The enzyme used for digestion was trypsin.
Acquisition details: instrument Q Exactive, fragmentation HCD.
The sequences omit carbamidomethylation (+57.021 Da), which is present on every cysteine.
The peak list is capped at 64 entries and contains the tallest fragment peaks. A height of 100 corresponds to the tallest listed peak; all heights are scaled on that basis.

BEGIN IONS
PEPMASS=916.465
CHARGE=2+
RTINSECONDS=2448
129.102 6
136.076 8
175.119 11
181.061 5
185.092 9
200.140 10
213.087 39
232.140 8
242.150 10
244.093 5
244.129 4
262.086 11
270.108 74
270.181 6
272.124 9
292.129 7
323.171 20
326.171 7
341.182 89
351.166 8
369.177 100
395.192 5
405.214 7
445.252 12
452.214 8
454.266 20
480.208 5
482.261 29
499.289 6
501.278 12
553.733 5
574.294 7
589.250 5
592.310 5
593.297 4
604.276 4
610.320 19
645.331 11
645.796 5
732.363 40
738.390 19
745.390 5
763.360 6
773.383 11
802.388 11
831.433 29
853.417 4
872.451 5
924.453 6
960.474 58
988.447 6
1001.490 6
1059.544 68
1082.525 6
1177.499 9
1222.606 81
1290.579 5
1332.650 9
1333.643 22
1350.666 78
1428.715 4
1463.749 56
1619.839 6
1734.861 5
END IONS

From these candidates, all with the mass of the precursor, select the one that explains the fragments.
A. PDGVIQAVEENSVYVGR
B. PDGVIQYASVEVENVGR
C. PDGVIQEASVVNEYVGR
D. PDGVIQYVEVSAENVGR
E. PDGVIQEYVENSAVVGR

D; PDGVIQYVEVSAENVGR.

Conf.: 99%
Fragment ions: b(4) 369.177; a(4) 341.182; y(11) 1222.606; y(12) 1350.666; b(3) 270.108; y(10) 1059.544; y(9) 960.474; y(13) 1463.749; y(7) 732.363; b(2) 213.087; y(8) 831.433; b(5) 482.261; y(12)-NH3 1333.643; a(5) 454.266; b(6) 610.320; y(4) 445.252; y(6) 645.331; y(1) 175.119; b(7) 773.383; int(IQ) 242.150; a(2) 185.092; y(12)-H2O 1332.650; int(DGV) 272.124; y(2) 232.140; Y immonium 136.076; b(4)-H2O 351.166; int(QY) 292.129; int(IQY) 405.214; y(5) 574.294; int(GVI) 270.181; b(9) 1001.490; y(15) 1619.839; b(8) 872.451; a(7) 745.390; y(16) 1734.861; b(6)-H2O 592.310; int(EN) 244.093; b(6)-NH3 593.297